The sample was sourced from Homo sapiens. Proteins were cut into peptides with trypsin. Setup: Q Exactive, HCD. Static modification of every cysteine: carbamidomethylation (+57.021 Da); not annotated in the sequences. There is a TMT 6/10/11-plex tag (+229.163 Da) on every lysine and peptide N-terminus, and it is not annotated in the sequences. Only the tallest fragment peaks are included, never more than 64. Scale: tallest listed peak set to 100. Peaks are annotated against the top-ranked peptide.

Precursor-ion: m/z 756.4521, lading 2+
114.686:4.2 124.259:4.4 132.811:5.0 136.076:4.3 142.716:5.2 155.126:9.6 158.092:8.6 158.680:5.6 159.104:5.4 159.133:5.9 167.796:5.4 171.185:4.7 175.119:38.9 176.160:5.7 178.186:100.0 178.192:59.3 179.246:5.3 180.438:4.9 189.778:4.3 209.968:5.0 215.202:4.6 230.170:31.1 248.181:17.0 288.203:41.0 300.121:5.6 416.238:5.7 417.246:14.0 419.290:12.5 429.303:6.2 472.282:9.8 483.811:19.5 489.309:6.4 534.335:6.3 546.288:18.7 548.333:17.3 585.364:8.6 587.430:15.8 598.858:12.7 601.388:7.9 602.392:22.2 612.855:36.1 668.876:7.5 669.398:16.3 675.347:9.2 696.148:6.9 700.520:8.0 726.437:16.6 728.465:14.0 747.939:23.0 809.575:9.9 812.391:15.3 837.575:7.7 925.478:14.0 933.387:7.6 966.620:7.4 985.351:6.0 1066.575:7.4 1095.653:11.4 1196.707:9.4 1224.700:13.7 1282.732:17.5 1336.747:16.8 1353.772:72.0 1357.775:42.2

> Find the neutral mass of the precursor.
The neutral mass is 1510.890 Da, from (m/z − 1.00728) × 2.

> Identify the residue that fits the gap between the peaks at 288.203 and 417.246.
A residue mass of 129.043, that of glutamate (E), matches the observed gap of 129.043.

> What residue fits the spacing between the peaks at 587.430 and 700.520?
The residue mass of leucine or isoleucine (L/I) is 113.084, which matches the gap of 113.090.

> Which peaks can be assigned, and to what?
175.119 -> y1 +R | 288.203 -> y2 +L | 417.246 -> y3 +E | 546.288 -> y4 +E | 812.391 -> y6 +HE | 925.478 -> y7 +L | 587.430 -> b1 +K | 700.520 -> b2 +L | 837.575 -> b3 +H | 966.620 -> b4 +E | 483.811 -> b4++ | 1095.653 -> b5 +E | 548.333 -> b5++ | 1224.700 -> b6 +E | 612.855 -> b6++ | 669.398 -> b7++ +L | 158.092 -> y1-NH3 | 809.575 -> a3 | 1196.707 -> a6 | 747.939 -> parent-NH3++ | 230.170 -> intact tag

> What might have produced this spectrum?
KLHEEELR, probability 99%

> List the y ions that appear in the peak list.
y1, y2, y3, y4, y6 and y7.

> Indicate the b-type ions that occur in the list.
b1, b2, b3, b4, b5, b6 and b7.